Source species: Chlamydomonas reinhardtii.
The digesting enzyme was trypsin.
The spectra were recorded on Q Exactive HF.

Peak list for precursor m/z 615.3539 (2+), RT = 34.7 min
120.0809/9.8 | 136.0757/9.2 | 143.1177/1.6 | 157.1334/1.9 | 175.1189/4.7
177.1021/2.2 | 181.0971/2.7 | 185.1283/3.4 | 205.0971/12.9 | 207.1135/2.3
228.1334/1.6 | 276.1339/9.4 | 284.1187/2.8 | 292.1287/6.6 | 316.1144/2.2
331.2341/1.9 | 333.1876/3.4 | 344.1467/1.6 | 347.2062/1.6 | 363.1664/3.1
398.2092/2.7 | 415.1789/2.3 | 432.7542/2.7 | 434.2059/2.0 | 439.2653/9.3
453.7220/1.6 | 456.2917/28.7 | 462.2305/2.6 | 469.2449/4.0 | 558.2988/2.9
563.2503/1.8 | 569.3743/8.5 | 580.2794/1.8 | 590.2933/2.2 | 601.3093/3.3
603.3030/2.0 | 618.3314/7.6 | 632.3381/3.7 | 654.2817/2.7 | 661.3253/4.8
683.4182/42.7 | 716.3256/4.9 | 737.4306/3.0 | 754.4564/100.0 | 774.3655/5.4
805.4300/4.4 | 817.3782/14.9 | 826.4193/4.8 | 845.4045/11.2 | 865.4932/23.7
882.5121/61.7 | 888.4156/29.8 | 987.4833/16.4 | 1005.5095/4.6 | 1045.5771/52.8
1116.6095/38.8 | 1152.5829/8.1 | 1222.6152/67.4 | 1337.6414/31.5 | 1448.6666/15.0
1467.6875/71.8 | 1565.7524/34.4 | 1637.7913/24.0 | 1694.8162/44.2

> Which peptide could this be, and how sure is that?
IAYQANLPAIR
Probability: 99%

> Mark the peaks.
175.1189 = y1, 456.2917 = y4, 569.3743 = y5, 683.4182 = y6, 754.4564 = y7, 882.5121 = y8, 1045.5771 = y9, 1116.6095 = y10, 185.1283 = b2, 661.3253 = b6, 439.2653 = y4-NH3, 737.4306 = y7-NH3, 865.4932 = y8-NH3, 157.1334 = a2, 228.1334 = internal NL, 292.1287 = internal YQ, 363.1664 = internal AYQ, 434.2059 = internal AYQA, 136.0757 = Y immonium
Looks chimeric with: FGAVEDAFVATDRETGR, charge 3, m/z 614.30; its peaks: 205.0971 = b2, 276.1339 = b3, 333.1876 = y3, 462.2305 = y4, 618.3314 = y5, 1222.6152 = y11, 1337.6414 = y12, 1565.7524 = y14